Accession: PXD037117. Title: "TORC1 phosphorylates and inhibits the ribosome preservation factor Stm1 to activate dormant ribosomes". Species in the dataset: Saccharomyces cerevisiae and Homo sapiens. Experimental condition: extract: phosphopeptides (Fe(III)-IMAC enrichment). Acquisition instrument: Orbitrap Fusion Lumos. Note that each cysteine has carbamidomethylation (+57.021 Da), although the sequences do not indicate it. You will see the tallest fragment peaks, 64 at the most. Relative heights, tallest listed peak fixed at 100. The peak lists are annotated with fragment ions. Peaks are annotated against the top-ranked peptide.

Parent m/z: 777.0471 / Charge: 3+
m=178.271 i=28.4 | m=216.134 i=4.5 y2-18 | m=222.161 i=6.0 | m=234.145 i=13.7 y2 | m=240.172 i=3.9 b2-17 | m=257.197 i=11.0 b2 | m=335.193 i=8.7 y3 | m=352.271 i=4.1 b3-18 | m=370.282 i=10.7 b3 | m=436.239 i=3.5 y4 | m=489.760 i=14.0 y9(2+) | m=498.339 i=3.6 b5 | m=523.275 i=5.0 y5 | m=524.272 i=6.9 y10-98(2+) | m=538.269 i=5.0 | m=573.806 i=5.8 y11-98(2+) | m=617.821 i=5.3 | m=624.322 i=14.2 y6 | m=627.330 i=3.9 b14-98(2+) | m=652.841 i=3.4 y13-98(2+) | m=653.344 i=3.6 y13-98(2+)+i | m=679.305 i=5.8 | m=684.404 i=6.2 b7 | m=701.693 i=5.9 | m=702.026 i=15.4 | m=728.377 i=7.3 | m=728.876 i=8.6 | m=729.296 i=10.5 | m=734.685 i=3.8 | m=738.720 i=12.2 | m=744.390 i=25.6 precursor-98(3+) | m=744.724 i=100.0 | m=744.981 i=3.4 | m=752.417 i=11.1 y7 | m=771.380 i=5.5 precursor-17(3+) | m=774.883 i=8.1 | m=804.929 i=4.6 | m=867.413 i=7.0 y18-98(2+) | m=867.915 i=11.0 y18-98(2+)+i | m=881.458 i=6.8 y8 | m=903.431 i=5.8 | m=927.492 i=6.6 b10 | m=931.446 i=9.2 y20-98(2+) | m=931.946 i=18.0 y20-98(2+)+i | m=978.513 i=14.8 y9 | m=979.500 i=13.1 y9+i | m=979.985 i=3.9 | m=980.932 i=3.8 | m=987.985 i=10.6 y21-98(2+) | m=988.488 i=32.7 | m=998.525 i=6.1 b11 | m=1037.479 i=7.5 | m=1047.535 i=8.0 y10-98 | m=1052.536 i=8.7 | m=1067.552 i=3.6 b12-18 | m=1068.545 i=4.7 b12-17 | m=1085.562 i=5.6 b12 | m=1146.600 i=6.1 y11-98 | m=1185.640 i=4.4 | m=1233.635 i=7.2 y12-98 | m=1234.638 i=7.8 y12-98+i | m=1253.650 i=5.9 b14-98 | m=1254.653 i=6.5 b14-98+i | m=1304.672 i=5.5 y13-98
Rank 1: KKLGAGEGGEASVS[+79.9663]PEKTSTTSK [very high]
Modified residues: phosphorylation on S14; Formula: C93H162N27O40P; Calculated monoisotopic mass: 2328.1210 Da; Explained intensity: 53%; Bonds covered: 15 of 22; Measured neutral mass: 2328.119 Da